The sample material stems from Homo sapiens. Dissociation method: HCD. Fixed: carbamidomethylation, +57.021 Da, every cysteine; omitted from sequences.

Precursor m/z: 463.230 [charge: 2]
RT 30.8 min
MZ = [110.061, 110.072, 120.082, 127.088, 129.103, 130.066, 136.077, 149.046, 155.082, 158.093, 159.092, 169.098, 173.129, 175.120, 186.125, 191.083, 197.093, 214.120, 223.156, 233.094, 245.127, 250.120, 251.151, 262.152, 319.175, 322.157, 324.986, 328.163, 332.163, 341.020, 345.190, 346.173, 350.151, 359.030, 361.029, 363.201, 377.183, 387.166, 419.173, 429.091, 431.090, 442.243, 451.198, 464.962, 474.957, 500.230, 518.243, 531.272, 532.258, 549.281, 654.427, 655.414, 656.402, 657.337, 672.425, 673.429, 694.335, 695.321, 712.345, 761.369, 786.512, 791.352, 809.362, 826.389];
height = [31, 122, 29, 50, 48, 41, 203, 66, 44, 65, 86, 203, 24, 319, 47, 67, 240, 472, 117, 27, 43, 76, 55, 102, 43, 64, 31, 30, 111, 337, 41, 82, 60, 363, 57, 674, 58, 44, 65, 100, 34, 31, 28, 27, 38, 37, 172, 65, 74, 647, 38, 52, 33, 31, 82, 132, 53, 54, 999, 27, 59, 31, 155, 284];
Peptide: VNYWTSR - secure, 99%
Elemental formula: C42H60N12O12
Matched intensity: 62%
Protein's organism: Homo sapiens
Fragment annotation: 136.077 imm(Y), 158.093 y1-NH3, 159.092 imm(W), 175.120 y1, 186.125 a2, 197.093 b2-NH3, 214.120 b2, 245.127 y2-NH3, 262.152 y2, 322.157 internal YW-CO, 345.190 y3-H2O, 346.173 y3-NH3, 350.151 internal YW, 363.201 y3, 377.183 b3, 451.198 internal YWT, 531.272 y4-H2O, 532.258 y4-NH3, 549.281 y4, 694.335 y5-H2O, 695.321 y5-NH3, 712.345 y5, 809.362 y6-NH3, 826.389 y6